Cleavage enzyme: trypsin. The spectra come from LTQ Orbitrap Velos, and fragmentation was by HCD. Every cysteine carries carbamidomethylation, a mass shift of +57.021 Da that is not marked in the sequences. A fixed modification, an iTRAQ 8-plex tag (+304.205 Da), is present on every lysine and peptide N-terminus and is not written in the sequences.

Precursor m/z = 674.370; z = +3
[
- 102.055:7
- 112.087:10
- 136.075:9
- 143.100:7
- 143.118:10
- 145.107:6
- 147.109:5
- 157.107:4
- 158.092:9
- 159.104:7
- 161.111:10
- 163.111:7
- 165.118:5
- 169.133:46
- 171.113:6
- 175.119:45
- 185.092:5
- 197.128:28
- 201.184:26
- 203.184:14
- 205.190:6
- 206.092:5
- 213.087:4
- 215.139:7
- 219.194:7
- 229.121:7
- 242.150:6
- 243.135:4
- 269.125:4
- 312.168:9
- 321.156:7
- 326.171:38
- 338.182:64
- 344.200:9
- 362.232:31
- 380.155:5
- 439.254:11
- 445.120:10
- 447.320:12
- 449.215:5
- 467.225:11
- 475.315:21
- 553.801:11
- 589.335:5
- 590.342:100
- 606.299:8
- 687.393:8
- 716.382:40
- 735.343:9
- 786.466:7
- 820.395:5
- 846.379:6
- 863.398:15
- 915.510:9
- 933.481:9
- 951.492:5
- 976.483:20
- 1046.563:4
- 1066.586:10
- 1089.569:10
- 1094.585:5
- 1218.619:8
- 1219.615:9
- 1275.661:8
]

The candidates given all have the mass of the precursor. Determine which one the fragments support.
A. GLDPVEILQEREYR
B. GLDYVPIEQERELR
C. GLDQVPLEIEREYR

A. b and y ions matched: 12 for A, 5 for B and 8 for C.

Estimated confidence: secure, 99%
Fragment assignments:
immonium E 102.055
immonium R-NH3 112.087
immonium Y 136.075
y1-H2O 157.107
y1-NH3 158.092
int PV-CO 169.133
y1 175.119
int DP-CO 185.092
int PV 197.128
int DP 213.087
int EI-CO 215.139
int LD 229.121
int LQ 242.150
int EI 243.135
y4^2+ 312.168
y2-NH3 321.156
int LDP 326.171
y2 338.182
b1 362.232
int PVEI 439.254
a2 447.320
y3-H2O 449.215
y3 467.225
b2 475.315
y8^2+ 553.801
b3 590.342
y4-NH3 606.299
b4 687.393
y11^2+ 716.382
y5-NH3 735.343
b5 786.466
y6-NH3 863.398
b6 915.510
y7-NH3 976.483
y8-NH3 1089.569
y9-NH3 1218.619
y9-NH3 M+1 1219.615